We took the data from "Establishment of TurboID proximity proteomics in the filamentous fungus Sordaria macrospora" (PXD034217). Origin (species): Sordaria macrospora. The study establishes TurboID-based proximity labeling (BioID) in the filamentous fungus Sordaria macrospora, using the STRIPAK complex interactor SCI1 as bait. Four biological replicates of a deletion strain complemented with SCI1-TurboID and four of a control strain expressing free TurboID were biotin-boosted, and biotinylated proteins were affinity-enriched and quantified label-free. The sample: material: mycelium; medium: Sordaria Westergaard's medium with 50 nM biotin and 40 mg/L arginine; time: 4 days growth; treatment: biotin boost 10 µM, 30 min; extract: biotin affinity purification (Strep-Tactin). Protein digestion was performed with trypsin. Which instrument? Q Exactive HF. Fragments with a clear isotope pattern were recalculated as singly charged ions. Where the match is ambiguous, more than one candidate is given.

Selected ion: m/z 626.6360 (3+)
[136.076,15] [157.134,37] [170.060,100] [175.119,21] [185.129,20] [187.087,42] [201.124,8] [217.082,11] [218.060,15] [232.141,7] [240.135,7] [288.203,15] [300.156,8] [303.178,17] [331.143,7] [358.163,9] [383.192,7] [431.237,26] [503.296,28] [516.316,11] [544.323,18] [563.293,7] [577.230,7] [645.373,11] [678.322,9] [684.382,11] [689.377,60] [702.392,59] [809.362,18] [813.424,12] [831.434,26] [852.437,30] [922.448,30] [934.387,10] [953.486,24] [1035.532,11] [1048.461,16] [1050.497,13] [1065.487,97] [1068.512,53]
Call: MTQSEIEDLEGTLQAGR (0.99)
Calculated mass: 1876.8837 Da | Precursor error: +1.3 ppm | Share of listed intensity explained: 26% | Protein: Uncharacterized protein (SMACR_02856, A0A8S8ZPR3) | Residues: 292-308 | Neutral mass: 1876.886 Da | Residues the ladder does not order: M1-E5, I6-D8
Annotation: 175.119 = y_1, 232.141 = y_2, 300.156 = LEG internal, 303.178 = y_3, 358.163 = IED internal, 431.237 = y_4, 544.323 = y_5, 577.230 = b_5, 645.373 = y_6, 684.382 = y_7-H2O, 702.392 = y_7, 813.424 = y_8-H2O, 831.434 = y_8, 934.387 = b_8